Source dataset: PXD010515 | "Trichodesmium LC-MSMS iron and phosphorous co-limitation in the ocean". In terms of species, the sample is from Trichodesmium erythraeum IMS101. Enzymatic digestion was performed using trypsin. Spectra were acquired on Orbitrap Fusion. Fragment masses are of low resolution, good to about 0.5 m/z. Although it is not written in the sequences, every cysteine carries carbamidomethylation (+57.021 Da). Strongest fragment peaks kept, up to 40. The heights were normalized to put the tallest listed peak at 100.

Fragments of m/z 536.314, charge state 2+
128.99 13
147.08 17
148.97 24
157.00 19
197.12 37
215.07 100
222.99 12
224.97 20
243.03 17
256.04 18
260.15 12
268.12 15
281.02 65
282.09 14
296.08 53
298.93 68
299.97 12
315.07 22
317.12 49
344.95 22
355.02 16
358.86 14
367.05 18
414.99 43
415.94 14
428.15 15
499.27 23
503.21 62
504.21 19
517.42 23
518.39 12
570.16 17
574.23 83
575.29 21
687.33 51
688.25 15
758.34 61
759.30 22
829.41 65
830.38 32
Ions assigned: 147.08 -> y1 +K; 260.15 -> y2 +L; 317.12 -> y3 +G; 503.21 -> y4 +W; 574.23 -> y5 +A; 687.33 -> y6 +L; 758.34 -> y7 +A; 829.41 -> y8 +A; 243.03 -> b2 +EL; 128.99 -> y1-H2O; 224.97 -> b2-H2O; 296.08 -> b3-H2O; 367.05 -> b4-H2O; 215.07 -> a2; 504.21 -> y4 13C; 575.29 -> y5 13C; 688.25 -> y6 13C; 759.30 -> y7 13C; 830.38 -> y8 13C
Best hit: ELAALAWGLK (99%)
Monoisotopic mass: 1070.6124 Da
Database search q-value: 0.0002
Species: Trichodesmium erythraeum
Residues whose order the peaks leave open: E1-L2